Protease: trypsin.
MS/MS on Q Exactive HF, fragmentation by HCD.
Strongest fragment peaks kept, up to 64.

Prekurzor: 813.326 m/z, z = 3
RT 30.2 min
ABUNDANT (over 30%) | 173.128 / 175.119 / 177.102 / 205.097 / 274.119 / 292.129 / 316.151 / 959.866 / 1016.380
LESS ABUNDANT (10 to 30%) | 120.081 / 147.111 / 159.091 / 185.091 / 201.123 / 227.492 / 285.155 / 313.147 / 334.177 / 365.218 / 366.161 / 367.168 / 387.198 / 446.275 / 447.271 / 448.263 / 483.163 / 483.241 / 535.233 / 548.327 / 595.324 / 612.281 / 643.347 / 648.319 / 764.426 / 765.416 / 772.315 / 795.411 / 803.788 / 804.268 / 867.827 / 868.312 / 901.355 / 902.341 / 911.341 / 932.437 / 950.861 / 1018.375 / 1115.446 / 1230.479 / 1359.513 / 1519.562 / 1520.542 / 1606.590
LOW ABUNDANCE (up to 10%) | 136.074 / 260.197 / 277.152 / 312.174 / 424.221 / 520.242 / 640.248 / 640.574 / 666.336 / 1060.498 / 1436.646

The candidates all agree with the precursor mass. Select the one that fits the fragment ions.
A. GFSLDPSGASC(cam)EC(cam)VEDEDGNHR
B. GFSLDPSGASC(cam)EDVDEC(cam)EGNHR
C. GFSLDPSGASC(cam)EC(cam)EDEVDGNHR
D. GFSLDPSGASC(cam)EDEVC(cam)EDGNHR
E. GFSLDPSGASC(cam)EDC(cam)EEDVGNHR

Chosen: B (GFSLDPSGASC(cam)EDVDEC(cam)EGNHR). b and y ions that find a matching peak: 14 for A, 19 for B, 14 for C, 15 for D and 15 for E.

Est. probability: 99%
Identified fragments: 175.119 [y1] | 312.174 [y2] | 483.241 [y4] | 612.281 [y5] | 772.315 [y6] | 901.355 [y7] | 1016.380 [y8] | 1115.446 [y9] | 1230.479 [y10] | 1359.513 [y11] | 1519.562 [y12] | 1606.590 [y13] | 803.788 [y13^2] | 867.827 [y15^2] | 911.341 [y16^2] | 959.866 [y17^2] | 205.097 [b2] | 292.129 [b3] | 520.242 [b5] | 902.341 [y16-H2O^2] | 950.861 [y17-H2O^2] | 274.119 [b3-H2O] | 387.198 [b4-H2O] | 177.102 [a2] | 173.128 [int. SL-CO] | 185.091 [int. PS] | 201.123 [int. SL] | 313.147 [int. PSGA] | 316.151 [int. SLD] | 120.081 [immonium F]